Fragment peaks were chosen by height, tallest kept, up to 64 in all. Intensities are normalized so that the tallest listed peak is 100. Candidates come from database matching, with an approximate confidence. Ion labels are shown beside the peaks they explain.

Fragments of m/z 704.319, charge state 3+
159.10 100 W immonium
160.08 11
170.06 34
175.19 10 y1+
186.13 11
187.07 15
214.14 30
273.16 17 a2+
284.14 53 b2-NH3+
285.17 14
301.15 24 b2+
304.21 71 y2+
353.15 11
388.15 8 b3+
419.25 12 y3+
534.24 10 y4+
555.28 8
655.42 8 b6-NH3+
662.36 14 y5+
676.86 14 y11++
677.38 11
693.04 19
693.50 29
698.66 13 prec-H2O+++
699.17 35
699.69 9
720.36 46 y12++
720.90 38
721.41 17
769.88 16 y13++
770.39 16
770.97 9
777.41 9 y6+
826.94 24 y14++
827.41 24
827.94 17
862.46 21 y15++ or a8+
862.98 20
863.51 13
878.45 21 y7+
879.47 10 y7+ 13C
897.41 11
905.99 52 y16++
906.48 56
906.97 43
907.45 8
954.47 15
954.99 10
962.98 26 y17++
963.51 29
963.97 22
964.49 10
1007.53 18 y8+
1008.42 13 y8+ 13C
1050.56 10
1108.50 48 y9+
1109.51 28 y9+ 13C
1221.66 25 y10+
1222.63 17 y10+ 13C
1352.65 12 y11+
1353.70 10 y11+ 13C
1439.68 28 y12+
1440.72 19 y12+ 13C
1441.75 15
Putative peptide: WNSANVSMLTETDKDDER
Confidence in the match: confident, 99%
Lower-ranked matches: nothing close
Modifications: none; Chemical formula: C86H135N25O35S; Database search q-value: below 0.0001; Protein's organism: Nitrosopumilus maritimus; Measured neutral mass: 2109.935 Da

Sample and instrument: Taxonomy: Nitrosopumilus maritimus SCM1. The peptides result from digestion with trypsin. Instrument for these spectra: Orbitrap Fusion. Low-resolution MS/MS; allow 0.5 m/z on fragment masses.